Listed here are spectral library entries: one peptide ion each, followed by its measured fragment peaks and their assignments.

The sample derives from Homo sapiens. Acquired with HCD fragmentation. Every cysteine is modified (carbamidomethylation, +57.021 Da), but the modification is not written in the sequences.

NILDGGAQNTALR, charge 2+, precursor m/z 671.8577
Peak: 110.07 / 517
Peak: 120.08 / 832
Peak: 129.10 / 925
Peak: 130.09 / 299
Peak: 136.08 / 1820
Peak: 141.10 / 388
Peak: 147.11 / 586
Peak: 155.12 / 879
Peak: 159.09 / 577
Peak: 175.12 / 1321 [y1]
Peak: 183.11 / 1149
Peak: 187.14 / 416
Peak: 197.13 / 173
Peak: 199.18 / 373
Peak: 200.14 / 9999 [a2]
Peak: 201.12 / 571 [int. LD-CO]
Peak: 215.14 / 570
Peak: 216.10 / 320 [int. NT]
Peak: 228.13 / 4748 [b2]
Peak: 229.12 / 409 [int. LD]
Peak: 234.14 / 338
Peak: 282.18 / 168
Peak: 283.14 / 548
Peak: 284.01 / 301
Peak: 284.16 / 255
Peak: 288.20 / 865 [y2]
Peak: 311.17 / 324
Peak: 329.18 / 585
Peak: 341.22 / 1352 [b3]
Peak: 347.23 / 292
Peak: 359.24 / 466 [y3]
Peak: 365.22 / 281
Peak: 414.27 / 269
Peak: 415.27 / 289
Peak: 442.27 / 318
Peak: 443.27 / 378 [y4-NH3]
Peak: 460.29 / 600 [y4]
Peak: 462.26 / 181
Peak: 558.29 / 380 [y11++]
Peak: 569.26 / 172
Peak: 574.33 / 1171 [y5]
Peak: 609.32 / 455
Peak: 618.32 / 426
Peak: 654.34 / 439
Peak: 680.36 / 475
Peak: 702.39 / 1268 [y6]
Peak: 717.39 / 712
Peak: 761.40 / 289
Peak: 773.43 / 704 [y7]
Peak: 809.40 / 503
Peak: 830.45 / 1182 [y8]
Peak: 887.47 / 4958 [y9]
Peak: 920.44 / 292
Peak: 930.50 / 417
Peak: 937.46 / 173
Peak: 984.49 / 316
Peak: 985.47 / 684 [y10-NH3]
Peak: 987.46 / 171
Peak: 1002.50 / 7031 [y10]
Peak: 1097.57 / 490 [y11-H2O]
Peak: 1098.57 / 543 [y11-H2O iso1]
Peak: 1100.54 / 339
Peak: 1115.58 / 5844 [y11]
Peak: 1239.63 / 310
Match confidence: confident

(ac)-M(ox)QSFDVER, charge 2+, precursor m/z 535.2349
Peak: 120.08 / 1313 [F immonium]
Peak: 129.10 / 526
Peak: 136.08 / 1144
Peak: 147.11 / 392
Peak: 148.04 / 638
Peak: 158.09 / 294 [y1-NH3]
Peak: 159.11 / 530
Peak: 162.06 / 1304 [a1]
Peak: 167.06 / 617
Peak: 171.08 / 431
Peak: 173.13 / 433
Peak: 175.12 / 2379 [y1]
Peak: 187.11 / 674
Peak: 188.10 / 451 [int. QS-CO]
Peak: 190.05 / 9999 [b1]
Peak: 197.13 / 307
Peak: 198.09 / 509 [int. QS-H2O]
Peak: 199.07 / 334
Peak: 201.12 / 457
Peak: 214.16 / 321
Peak: 216.10 / 906 [int. QS]
Peak: 239.10 / 477
Peak: 254.11 / 401 [b2-CH4SO]
Peak: 263.10 / 337 [int. FD]
Peak: 280.01 / 401
Peak: 281.05 / 463
Peak: 287.14 / 327 [y2-NH3]
Peak: 299.06 / 4860
Peak: 304.16 / 1922 [y2]
Peak: 318.11 / 732 [b2]
Peak: 344.98 / 340
Peak: 350.13 / 287 [int. SFD]
Peak: 359.03 / 660
Peak: 387.13 / 493 [b3-H2O]
Peak: 403.23 / 4111 [y3]
Peak: 415.04 / 1379
Peak: 422.70 / 315
Peak: 431.71 / 3332 [y7-H2O++]
Peak: 460.18 / 327
Peak: 461.17 / 689
Peak: 478.19 / 287 [int. QSFD]
Peak: 478.97 / 478
Peak: 485.72 / 329
Peak: 494.23 / 376
Peak: 494.72 / 2130
Peak: 503.23 / 1520 [precursor-CH4SO++]
Peak: 518.26 / 3020 [y4]
Peak: 526.78 / 405
Peak: 553.26 / 705
Peak: 597.27 / 404
Peak: 604.29 / 370
Peak: 665.33 / 3896 [y5]
Peak: 719.31 / 429
Peak: 734.34 / 353 [y6-H2O]
Peak: 752.36 / 5878 [y6]
Peak: 769.31 / 1345
Peak: 829.41 / 693
Peak: 845.38 / 819
Peak: 862.40 / 2795 [y7-H2O]
Peak: 863.39 / 5439 [y7-NH3]
Peak: 880.42 / 9379 [y7]
Peak: 882.40 / 1545
Peak: 883.39 / 557
Peak: 969.42 / 1110
Match confidence: confident